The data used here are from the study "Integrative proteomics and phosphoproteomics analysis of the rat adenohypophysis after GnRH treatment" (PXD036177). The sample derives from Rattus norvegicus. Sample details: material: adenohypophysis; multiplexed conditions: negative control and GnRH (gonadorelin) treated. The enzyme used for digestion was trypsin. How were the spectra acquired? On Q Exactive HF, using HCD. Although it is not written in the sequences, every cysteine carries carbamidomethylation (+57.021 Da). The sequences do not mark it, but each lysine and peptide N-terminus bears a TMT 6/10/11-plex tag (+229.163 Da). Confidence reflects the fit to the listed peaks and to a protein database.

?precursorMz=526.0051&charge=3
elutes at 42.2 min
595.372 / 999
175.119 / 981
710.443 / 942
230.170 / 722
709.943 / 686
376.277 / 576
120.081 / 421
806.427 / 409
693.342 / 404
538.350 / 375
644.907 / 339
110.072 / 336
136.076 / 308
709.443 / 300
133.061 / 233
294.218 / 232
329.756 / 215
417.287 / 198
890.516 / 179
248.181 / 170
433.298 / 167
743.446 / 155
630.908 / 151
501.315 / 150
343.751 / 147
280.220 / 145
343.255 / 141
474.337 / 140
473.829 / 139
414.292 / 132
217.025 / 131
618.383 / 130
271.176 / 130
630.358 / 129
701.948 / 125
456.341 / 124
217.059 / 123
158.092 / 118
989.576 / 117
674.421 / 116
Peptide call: KVFLENVIR
Match confidence: very strong, 99%
Alternatives: nothing close
PTMs: only the fixed ones
Chemical formula: C68[13C]8H128N16[15N]2O17
Theoretical neutral mass: 1574.9914 Da
Explained intensity: 47%
Protein match: Histone H4 (H4c2, P62804)
Residues: 60-68
Organism: Rattus norvegicus
Measured neutral mass: 1574.993 Da
Residues the ladder does not order: none
Explained peaks:
y1 +R	175.119
y4 +NVI	501.315
y5 +E	630.358
y6 +L	743.446
y7 +F	890.516
y8 +V	989.576
b1^2 +K	294.218
b2^2 +V	343.751
b3^2 +F	417.287
b4^2 +L	473.829
b5^2 +E	538.350
b6^2 +N	595.372
b7^2 +V	644.907
y1-17	158.092
y2-17	271.176
immonium F	120.081
whole tag	230.170